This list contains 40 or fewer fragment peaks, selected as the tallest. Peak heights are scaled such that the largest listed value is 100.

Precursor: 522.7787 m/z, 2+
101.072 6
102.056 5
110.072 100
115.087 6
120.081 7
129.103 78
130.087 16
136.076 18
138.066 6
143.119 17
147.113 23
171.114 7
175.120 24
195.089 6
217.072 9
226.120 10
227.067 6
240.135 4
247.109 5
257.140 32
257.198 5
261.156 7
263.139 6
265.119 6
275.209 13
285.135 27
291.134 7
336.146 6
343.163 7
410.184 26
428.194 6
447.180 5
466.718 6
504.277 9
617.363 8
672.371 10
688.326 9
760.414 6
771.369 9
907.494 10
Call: HFE(+14.02)LGGDKK - good
Modifications: methylation on E3
Formula: C47H73N13O14
Theoretical neutral mass: 1043.5400 Da
Precursor error: +2.7 ppm
Bonds covered: 6 of 8
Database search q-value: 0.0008
From protein: 60S ribosomal protein L44 (NCU00706, Q7RVK8)
Position in protein: 90-98
Order not fixed by the main ion series: G5-D7
Fragment assignments: immonium H (110.07), immonium F (120.08), y1-18 (129.10), y1-17 (130.09), int LG-28 (143.12), y1 (147.11), int LG (171.11), a2 (257.14), y2-18 (257.20), int FE(+14.02)-28 (263.14), y2 (275.21), b2 (285.14), int FE(+14.02) (291.13), int LGGD (343.16), b3-18 (410.18), b3 (428.19), y5 (504.28), y6 (617.36), y7 (760.41), y8 (907.49)

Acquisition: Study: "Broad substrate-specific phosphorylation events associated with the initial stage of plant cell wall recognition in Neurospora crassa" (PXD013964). The specimen is from Neurospora crassa. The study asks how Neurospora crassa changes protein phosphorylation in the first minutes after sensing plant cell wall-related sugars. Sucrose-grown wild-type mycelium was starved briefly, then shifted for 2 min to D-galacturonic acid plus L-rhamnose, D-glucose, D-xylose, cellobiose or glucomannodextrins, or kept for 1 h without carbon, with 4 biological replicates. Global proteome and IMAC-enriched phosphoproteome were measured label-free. Sample details: strain: FGSC 2489; genotype: wild type; medium: Vogel's salts, pre-grown on 2% sucrose; treatment: cellobiose; dose: 0.5%; time: 2 minute. Proteins were digested with trypsin. Mass spectrometer: Q Exactive.